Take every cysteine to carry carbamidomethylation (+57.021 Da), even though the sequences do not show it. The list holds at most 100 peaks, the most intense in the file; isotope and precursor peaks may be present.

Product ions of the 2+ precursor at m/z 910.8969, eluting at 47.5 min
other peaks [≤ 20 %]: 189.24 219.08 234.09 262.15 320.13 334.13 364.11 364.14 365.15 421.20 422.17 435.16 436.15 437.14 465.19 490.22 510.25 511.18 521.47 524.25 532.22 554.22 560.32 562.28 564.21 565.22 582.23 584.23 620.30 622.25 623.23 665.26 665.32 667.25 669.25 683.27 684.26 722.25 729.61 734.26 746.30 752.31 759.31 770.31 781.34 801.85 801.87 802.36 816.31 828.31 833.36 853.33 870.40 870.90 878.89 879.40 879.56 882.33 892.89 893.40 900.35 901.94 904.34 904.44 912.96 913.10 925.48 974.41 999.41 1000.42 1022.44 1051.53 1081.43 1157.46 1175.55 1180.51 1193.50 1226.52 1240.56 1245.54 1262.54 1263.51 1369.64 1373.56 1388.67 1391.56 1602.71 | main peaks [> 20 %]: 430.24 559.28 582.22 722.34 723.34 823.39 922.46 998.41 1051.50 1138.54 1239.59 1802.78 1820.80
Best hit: AM(ox)TDFTSEVTYEPASR
How sure: high, 99%
Mods: oxidation on M2
Monoisotopic mass: 1819.7934 Da
Mass error: -7.8 ppm
Bond coverage: 12 of 15
Protein match: Tryptophan--tRNA ligase, mitochondrial (WARS2, Q3T099)
Position in protein: 254-269
Taxon: Bos taurus
Observed mass: 1819.779 Da
What each peak is: b2 = 219.08 | y2 = 262.15 | b3 = 320.13 | y4 = 430.24 | b4 = 435.16 | int. TDFT = 465.19 | int. M(ox)TDF = 511.18 | y5 = 559.28 | b5-H2O = 564.21 | b5 = 582.22 | y11²⁺ = 620.30 | b6-H2O = 665.26 | b6 = 683.27 | y6 = 722.34 | y6 isotope = 723.34 | b7-H2O = 752.31 | b7 = 770.31 | y14²⁺ = 801.87 | y7 = 823.39 | y8-H2O = 904.44 | y8 = 922.46 | b9 = 998.41 | b9 isotope = 999.41 | b9 2nd isotope = 1000.42 | y9 = 1051.50 | b10-H2O = 1081.43 | y10 = 1138.54 | y11 = 1239.59 | b11 = 1262.54 | y12-NH3 = 1369.64 | b12-H2O = 1373.56 | b12 = 1391.56 | y14 = 1602.71 | precursor = 1820.80

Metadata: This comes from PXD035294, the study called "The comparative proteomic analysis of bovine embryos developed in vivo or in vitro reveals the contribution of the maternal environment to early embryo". Origin (species): Bos taurus. Digestion protease: trypsin. Instrument | timsTOF.